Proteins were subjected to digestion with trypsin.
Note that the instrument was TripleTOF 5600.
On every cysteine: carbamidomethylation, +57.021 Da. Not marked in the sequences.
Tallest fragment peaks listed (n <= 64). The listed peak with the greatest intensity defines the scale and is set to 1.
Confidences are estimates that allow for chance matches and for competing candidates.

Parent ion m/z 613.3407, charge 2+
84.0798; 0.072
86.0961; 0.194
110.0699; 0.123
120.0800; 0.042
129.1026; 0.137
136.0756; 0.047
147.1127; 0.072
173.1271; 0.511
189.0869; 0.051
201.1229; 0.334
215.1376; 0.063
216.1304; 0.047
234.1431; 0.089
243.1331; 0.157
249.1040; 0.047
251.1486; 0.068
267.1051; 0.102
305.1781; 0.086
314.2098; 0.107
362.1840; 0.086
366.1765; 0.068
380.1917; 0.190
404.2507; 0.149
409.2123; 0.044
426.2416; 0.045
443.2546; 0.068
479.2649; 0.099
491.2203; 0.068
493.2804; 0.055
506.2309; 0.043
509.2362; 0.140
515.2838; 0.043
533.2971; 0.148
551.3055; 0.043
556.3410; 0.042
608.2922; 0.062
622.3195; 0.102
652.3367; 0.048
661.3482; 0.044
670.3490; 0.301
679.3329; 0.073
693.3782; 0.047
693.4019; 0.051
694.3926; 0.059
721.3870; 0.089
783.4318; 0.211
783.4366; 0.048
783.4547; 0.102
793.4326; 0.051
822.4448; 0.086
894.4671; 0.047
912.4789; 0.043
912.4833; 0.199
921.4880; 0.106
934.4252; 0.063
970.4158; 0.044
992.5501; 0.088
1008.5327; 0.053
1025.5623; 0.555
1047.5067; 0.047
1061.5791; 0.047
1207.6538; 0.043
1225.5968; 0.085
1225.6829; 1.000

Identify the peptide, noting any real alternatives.
SLLELHEVASK (confident)

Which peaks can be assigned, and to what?
ion	m/z
immonium K-NH3	84.0798
immonium L/I	86.0961
immonium H	110.0699
y1-H2O+	129.1026
y1+	147.1127
a2+	173.1271
b2+	201.1229
LE-CO internal	215.1376
y2-H2O+	216.1304
y2+	234.1431
LE internal	243.1331
LH internal	251.1486
y3+	305.1781
b3+	314.2098
ELH-H2O internal	362.1840
HEV internal	366.1765
ELH internal	380.1917
y4+	404.2507
b4+	443.2546
LHEV internal	479.2649
LELH internal	493.2804
ELHE internal	509.2362
y5-H2O+	515.2838
y5+	533.2971
b5+	556.3410
y6-H2O+	652.3367
y6+	670.3490
b6+	693.4019
y7+	783.4366
b7+	822.4448
y8-H2O+	894.4671
y8+	912.4789
b8+	921.4880
b9+	992.5501
y9-NH3+	1008.5327
y9+	1025.5623
b10-H2O+	1061.5791
p+	1225.6829

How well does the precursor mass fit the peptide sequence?
The deviation from the calculated m/z of 613.3430 is -3.7 ppm.

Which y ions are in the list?
y1, y2, y3, y4, y5, y6, y7, y8 and y9.

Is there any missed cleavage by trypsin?
Zero missed sites.

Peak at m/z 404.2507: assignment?
The ion y4+ accounts for m/z 404.2507: the last 4 residues (VASK), charge 1+.